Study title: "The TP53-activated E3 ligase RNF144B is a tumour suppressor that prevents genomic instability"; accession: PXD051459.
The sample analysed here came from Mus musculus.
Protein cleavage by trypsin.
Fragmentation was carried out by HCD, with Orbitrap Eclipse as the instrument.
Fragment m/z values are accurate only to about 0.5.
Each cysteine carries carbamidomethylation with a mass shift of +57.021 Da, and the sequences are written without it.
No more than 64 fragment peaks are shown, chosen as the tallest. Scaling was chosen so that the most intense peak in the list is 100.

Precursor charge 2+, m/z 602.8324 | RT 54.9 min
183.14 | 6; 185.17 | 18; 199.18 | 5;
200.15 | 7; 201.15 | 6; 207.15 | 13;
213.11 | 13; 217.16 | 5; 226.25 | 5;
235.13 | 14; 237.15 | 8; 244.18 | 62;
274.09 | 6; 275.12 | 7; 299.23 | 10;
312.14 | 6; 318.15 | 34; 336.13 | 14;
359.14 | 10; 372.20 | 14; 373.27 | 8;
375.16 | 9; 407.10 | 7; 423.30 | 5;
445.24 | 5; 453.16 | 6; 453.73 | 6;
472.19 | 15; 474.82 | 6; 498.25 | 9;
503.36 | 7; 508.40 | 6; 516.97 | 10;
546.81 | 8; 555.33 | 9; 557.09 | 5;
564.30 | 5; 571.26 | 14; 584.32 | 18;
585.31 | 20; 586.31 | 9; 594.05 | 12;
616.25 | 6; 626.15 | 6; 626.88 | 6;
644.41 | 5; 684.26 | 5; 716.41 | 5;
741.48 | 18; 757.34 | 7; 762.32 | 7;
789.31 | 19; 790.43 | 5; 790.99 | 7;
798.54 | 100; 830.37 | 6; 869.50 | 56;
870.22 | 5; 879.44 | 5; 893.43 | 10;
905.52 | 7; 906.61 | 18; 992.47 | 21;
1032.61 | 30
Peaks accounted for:
244.18,y2
318.15,b3-H2O
336.13,b3
359.14,y3
407.10,b4
472.19,y4
503.36,b6-H2O
516.97,y10++
571.26,y5
594.05,parent-H2O++
616.25,b7-H2O
741.48,y7
798.54,y8
869.50,y9
1032.61,y10
Top candidate: ATYAGGLVLDPK
Match probability: 99%
Not ruled out: none close
Modified residues: none
Elemental formula: C55H89N13O17
Mass error: +0.3 ppm
Cleavages seen: 8 of 11
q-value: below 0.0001
Source protein: DNA polymerase alpha catalytic subunit (Pola1, P33609)
Order not shown by the fragments: A1-T2, G6-L7, P11-K12